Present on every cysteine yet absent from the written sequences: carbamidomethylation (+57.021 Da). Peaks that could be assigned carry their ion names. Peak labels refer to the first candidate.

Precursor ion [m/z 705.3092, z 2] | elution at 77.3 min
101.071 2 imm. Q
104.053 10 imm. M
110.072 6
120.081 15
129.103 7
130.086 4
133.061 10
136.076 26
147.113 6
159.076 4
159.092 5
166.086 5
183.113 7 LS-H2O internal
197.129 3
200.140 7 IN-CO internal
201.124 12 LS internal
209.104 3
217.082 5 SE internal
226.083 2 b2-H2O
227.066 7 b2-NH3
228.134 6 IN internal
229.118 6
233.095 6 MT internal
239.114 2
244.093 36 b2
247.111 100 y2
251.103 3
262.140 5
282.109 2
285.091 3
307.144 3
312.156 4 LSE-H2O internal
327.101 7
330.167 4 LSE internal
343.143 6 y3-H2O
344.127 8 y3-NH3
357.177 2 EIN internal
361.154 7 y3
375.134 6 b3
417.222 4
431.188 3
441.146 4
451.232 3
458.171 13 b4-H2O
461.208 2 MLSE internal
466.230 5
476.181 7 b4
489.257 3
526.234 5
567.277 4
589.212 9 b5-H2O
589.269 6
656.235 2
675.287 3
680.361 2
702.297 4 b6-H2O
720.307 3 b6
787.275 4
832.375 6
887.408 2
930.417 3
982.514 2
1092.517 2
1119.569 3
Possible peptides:
1. DQMTMLSEINPM | 99%
Elemental formula: C57H96N14O21S3; Bonds covered: 6 of 11; Observed mass: 1408.604 Da; Order not fixed by the main ion series: D1-Q2, M5-L6, S7-I9, P11-M12

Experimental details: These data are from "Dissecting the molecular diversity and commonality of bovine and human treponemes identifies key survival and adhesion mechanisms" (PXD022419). Enzyme used for proteolysis: trypsin. Run on Q Exactive.